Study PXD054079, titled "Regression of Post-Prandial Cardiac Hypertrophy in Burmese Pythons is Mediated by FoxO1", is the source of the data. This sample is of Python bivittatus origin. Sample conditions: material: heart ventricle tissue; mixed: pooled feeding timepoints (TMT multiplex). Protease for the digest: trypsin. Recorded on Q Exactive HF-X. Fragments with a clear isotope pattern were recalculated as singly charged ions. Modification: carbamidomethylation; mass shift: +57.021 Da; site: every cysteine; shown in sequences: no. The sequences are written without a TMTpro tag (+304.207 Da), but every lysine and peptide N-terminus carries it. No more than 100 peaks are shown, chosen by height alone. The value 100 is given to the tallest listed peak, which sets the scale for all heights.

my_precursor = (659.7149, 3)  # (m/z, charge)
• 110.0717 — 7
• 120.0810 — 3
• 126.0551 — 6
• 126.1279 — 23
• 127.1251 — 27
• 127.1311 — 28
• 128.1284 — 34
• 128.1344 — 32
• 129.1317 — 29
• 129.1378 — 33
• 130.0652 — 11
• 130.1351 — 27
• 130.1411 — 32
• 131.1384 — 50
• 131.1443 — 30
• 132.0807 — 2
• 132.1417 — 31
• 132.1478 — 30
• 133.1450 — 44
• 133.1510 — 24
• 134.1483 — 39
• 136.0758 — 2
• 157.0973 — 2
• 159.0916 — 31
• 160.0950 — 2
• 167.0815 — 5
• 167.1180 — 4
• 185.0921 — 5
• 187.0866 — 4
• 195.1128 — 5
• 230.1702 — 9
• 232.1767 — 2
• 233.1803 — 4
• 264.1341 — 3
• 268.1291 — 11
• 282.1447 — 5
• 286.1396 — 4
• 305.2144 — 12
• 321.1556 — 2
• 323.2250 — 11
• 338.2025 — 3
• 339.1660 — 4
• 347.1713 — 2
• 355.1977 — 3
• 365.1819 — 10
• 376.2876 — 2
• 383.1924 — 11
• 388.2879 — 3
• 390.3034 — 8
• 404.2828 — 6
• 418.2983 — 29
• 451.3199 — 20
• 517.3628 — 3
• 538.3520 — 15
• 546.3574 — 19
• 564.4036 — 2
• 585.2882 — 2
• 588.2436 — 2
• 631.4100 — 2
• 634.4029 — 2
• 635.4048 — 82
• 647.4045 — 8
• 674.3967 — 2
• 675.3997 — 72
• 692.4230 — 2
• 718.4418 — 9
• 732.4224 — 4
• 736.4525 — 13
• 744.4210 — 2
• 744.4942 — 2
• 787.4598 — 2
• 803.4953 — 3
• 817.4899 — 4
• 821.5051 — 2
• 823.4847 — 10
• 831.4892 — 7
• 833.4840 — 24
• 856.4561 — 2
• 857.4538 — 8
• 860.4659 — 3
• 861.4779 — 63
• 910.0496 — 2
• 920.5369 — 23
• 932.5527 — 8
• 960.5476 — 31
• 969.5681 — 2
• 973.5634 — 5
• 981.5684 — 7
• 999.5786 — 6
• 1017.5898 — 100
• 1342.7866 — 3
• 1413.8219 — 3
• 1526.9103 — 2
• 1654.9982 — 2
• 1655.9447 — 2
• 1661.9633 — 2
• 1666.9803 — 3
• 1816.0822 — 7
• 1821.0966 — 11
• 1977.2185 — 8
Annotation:
tag reporter	126.1279
tag reporter	127.1251
tag reporter	127.1311
tag reporter	128.1284
tag reporter	128.1344
tag reporter	129.1317
tag reporter	129.1378
tag reporter	130.1351
tag reporter	130.1411
tag reporter	131.1384
tag reporter	131.1443
tag reporter	132.1417
tag reporter	132.1478
tag reporter	133.1450
tag reporter	133.1510
tag reporter	134.1483
int(PS-CO)	157.0973
Imm-W	159.0916
Imm-W isotope	160.0950
int(PS-H2O)	167.0815
int(PP-CO)	167.1180
int(PS)	185.0921
int(PP)	195.1128
int(PPS-H2O)	264.1341
int(PST-H2O)	268.1291
int(PPS)	282.1447
int(PST)	286.1396
whole tag	305.2144
int(PPST)	383.1924
a1	390.3034
b1	418.2983
y1	451.3199
y2	538.3520
b2	546.3574
y3	635.4048
a3	647.4045
b3	675.3997
y4-H2O	718.4418
y4	736.4525
y5	823.4847
a4	833.4840
b4	861.4779
y6	920.5369
a5	932.5527
b5	960.5476
y7-H2O	999.5786
y7	1017.5898
Proposed peptides:
- IQEWVPPSTPSK (confidence 0.99)
Mods: only the fixed ones
Molecular formula: C79[13C]14H147N17[15N]4O25
Order taken from the database: none